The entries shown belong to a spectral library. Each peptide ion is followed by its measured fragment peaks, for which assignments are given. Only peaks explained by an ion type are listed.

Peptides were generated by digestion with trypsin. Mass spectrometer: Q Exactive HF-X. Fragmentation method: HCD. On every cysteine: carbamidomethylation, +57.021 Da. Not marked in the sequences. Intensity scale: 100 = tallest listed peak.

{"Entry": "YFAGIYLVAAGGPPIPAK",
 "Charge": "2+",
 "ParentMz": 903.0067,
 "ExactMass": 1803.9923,
 "Mz": [129.102, 130.086, 136.075, 147.112, 155.081, 169.097, 211.144, 218.150, 242.149, 276.134, 277.154, 283.143, 308.195, 311.138, 315.202, 334.175, 382.175, 405.212, 439.197, 447.256, 524.285, 552.281, 622.391, 679.412, 715.352, 736.435, 807.472, 878.507, 977.576, 1090.652, 1253.727, 1423.822],
 "abundance": [19, 14, 59, 20, 6, 10, 11, 10, 15, 14, 8, 44, 11, 28, 100, 9, 17, 13, 24, 11, 25, 19, 46, 15, 10, 42, 37, 75, 49, 25, 63, 9],
 "assignment": ["y_1-H2O", "y_1-NH3", "imm(Y)", "y_1", "int(GP)", "int(PA)", "int(PI)", "y_2", "int(AGI)", "int(FAG)", "int(IY)", "a_2", "int(PPI)", "b_2", "y_3", "int(GIY)", "b_3", "int(AGIY)", "b_4", "int(GIYL)", "a_5", "b_5", "y_6", "y_7", "b_6", "y_8", "y_9", "y_10", "y_11", "y_12", "y_13", "y_15"]}
Assignment confidence: 99%